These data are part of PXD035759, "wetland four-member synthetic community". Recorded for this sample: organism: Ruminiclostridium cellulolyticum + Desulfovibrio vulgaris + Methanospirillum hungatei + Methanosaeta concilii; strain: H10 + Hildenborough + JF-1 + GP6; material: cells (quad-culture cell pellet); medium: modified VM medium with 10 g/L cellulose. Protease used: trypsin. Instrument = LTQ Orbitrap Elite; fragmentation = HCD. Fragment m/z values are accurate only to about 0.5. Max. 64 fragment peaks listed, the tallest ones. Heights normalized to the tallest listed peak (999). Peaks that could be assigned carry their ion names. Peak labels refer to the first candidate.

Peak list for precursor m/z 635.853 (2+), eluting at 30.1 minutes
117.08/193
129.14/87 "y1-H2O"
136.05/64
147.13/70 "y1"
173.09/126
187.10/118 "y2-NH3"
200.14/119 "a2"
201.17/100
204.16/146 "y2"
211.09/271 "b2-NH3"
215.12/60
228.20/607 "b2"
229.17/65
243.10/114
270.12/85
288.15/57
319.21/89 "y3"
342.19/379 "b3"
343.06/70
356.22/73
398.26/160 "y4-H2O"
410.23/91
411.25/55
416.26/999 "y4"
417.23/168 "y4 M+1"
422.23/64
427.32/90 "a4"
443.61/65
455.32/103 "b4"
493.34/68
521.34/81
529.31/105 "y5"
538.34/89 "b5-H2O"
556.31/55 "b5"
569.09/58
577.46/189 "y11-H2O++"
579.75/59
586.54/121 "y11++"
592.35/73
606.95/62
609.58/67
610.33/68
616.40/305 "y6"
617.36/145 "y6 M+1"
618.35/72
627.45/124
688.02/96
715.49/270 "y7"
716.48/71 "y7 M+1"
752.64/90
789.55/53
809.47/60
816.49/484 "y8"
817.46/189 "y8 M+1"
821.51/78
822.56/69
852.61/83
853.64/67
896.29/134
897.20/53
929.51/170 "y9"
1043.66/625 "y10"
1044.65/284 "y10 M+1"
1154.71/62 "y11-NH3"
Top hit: VQNLTVSLPN[Deamidated]GK (confidence 99%)
Formula: C55H95N15O19 | Calculated mass: 1269.6929 Da | Bond coverage: 11 of 11 | Protein's organism: Ruminiclostridium cellulolyticum | Residues the ladder does not order: none